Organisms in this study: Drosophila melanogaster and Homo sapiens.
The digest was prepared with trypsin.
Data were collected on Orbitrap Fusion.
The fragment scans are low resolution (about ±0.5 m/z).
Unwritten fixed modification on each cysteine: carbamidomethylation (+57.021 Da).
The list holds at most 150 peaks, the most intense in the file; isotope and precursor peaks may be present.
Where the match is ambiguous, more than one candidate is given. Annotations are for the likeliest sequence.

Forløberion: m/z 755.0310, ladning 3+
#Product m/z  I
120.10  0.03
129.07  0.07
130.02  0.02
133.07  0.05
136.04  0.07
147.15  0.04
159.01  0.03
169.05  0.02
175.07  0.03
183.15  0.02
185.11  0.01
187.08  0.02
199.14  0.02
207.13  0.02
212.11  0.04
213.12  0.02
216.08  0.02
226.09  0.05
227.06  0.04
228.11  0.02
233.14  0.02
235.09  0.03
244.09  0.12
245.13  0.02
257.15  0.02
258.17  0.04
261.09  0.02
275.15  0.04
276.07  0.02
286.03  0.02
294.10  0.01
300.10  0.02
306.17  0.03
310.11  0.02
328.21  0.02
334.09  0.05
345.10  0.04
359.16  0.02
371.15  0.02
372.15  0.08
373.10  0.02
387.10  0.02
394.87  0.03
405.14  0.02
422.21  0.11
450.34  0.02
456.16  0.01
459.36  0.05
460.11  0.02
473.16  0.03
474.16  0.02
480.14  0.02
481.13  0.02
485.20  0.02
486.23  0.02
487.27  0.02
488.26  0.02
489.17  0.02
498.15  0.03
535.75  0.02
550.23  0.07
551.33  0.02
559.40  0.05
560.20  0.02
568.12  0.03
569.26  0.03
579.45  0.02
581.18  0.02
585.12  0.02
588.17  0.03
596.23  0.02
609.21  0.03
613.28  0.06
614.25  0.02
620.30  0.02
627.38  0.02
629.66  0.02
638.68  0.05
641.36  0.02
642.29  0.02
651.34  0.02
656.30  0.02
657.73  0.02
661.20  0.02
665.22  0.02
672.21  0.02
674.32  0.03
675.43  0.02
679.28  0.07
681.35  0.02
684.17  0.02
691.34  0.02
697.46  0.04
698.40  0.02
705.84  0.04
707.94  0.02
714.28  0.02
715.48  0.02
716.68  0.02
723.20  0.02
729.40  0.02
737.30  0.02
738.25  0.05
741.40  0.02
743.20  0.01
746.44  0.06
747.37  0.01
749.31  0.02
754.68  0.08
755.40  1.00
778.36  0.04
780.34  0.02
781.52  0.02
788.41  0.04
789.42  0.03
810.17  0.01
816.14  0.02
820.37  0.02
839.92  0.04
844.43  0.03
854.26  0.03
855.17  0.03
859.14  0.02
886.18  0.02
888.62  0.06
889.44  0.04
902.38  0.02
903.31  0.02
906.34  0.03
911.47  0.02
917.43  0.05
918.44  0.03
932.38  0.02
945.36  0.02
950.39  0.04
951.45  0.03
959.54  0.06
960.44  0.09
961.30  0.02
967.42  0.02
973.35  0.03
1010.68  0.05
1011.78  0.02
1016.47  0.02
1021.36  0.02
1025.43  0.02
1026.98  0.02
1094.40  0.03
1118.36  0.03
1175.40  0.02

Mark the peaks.
147.15  y1 +K
275.15  y2 +Q
372.15  y3 +P
473.16  y4 +T
620.30  y5 +F
691.34  y6 +A
788.41  y7 +P
902.38  y8 +N
959.54  y9 +G
855.17  y15^2
911.47  y16^2 +I
960.44  y17^2 +P
1010.68  y18^2 +T
244.09  b2 +DQ
345.10  b3 +T
681.35  b12^2
738.25  b13^2 +N
129.07  y1-H2O
216.08  a2
120.10  imm F
136.04  imm Y
373.10  y3 M+1

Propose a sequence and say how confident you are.
DQTPIFTHSNYGNPAFTPQK (confidence 99%)

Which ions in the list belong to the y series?
y1, y2, y3, y4, y5, y6, y7, y8, y9, y15, y16, y17 and y18.

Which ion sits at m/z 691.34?
That peak, m/z 691.34, is y6: the last 6 residues (AFTPQK), charge 1+.

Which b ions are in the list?
b2, b3, b12 and b13.

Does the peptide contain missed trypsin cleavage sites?
None were missed.